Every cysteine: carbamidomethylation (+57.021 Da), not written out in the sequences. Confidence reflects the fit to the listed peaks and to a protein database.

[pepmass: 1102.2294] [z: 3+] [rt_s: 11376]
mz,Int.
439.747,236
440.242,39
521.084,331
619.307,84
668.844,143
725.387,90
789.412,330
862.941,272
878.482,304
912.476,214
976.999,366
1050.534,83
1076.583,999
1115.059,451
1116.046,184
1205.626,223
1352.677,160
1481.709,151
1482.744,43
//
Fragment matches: 878.482 = y8; 439.747 = y8²⁺; 1076.583 = y10 +PT; 1205.626 = y11 +E; 1352.677 = y12 +F; 619.307 = b11²⁺; 668.844 = b12²⁺ +V; 725.387 = b13²⁺ +L; 789.412 = b14²⁺ +Q; 862.941 = b15²⁺ +F; 912.476 = b16²⁺ +V; 976.999 = b17²⁺ +E; 1050.534 = b18²⁺ +F; 1115.059 = b19²⁺ +E
Possible identities: {"RIQFSQHGGPEVLQFVEFEPTPPGPQQVR": "90%"}
PTMs: none
Chemical formula: C150H226N42O43
Monoisotopic mass: 3303.6789 Da
Precursor mass error: -3.8 ppm
Observed mass: 3303.666 Da

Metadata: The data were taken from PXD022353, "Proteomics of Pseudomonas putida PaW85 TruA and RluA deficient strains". Sample source (organism): Pseudomonas putida KT2440. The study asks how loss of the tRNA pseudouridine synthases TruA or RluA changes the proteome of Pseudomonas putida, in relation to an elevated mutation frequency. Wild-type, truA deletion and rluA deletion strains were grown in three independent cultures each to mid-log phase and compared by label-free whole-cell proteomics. Cleaved with trypsin. Instrument = LTQ Orbitrap XL.